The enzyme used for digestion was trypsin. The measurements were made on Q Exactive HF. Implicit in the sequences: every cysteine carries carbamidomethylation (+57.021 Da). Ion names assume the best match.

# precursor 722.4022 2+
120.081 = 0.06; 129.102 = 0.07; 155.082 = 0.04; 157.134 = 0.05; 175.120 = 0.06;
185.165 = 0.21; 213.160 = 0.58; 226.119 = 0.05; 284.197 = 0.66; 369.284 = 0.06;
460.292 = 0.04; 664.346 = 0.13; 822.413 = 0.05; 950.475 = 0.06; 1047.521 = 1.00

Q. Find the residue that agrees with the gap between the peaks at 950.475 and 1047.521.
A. A residue mass of 97.053, that of proline (P), matches the observed gap of 97.046.

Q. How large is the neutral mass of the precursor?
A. M = (m/z − 1.00728) × 2 = 1442.790 Da.

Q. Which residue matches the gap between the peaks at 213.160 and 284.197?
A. A gap of 71.037 fits alanine (A), residue mass 71.037.

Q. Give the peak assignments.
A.
ion	m/z
y1 +R	175.120
y6	664.346
y8 +SA	822.413
y10 +GA	950.475
y11 +P	1047.521
b2 +VL	213.160
b3 +A	284.197
a2	185.165
internal-PG	155.082
internal-PGA	226.119

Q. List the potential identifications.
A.
1. VLAIPGASAPYATGR: 99%